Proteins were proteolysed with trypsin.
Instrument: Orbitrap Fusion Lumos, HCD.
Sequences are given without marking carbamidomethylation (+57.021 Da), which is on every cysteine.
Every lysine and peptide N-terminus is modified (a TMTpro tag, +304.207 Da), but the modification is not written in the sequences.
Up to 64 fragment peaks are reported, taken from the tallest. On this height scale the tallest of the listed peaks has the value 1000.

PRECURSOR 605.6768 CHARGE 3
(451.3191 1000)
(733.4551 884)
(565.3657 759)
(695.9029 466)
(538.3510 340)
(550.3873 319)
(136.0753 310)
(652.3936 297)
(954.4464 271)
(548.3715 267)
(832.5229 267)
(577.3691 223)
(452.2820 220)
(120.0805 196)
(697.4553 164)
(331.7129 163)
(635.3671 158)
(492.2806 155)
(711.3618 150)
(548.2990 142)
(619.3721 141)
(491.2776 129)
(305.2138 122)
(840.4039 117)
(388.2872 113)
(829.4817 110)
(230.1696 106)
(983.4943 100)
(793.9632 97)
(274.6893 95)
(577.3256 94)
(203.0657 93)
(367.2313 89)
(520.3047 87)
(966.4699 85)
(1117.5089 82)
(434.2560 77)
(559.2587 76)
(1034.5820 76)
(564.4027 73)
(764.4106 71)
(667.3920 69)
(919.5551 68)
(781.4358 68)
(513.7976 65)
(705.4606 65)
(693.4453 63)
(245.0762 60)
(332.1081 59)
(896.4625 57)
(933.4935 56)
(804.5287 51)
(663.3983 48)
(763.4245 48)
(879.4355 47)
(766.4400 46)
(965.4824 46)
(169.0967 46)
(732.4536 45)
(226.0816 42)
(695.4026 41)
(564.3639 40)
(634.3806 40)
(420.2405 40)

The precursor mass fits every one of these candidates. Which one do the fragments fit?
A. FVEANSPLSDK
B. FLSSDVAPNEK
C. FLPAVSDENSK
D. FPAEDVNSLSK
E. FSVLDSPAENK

C
Matching the b and y ions to the spectrum gives 2 for A, 4 for B, 12 for C, 3 for D and 3 for E.

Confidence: high
Assignments:
m/z 451.3191: y1+
m/z 538.3510: y2+
m/z 652.3936: y3+
m/z 781.4358: y4+
m/z 896.4625: y5+
m/z 983.4943: y6+
m/z 452.2820: b1+
m/z 565.3657: b2+
m/z 733.4551: b4+
m/z 832.5229: b5+
m/z 919.5551: b6+
m/z 1034.5820: b7+
m/z 634.3806: y3-H2O+
m/z 635.3671: y3-NH3+
m/z 763.4245: y4-H2O+
m/z 764.4106: y4-NH3+
m/z 879.4355: y5-NH3+
m/z 965.4824: y6-H2O+
m/z 966.4699: y6-NH3+
m/z 705.4606: a4+
m/z 804.5287: a5+
m/z 169.0967: int. PA
m/z 203.0657: int. SD
m/z 245.0762: int. DE
m/z 332.1081: int. SDE
m/z 120.0805: imm F
m/z 305.2138: whole tag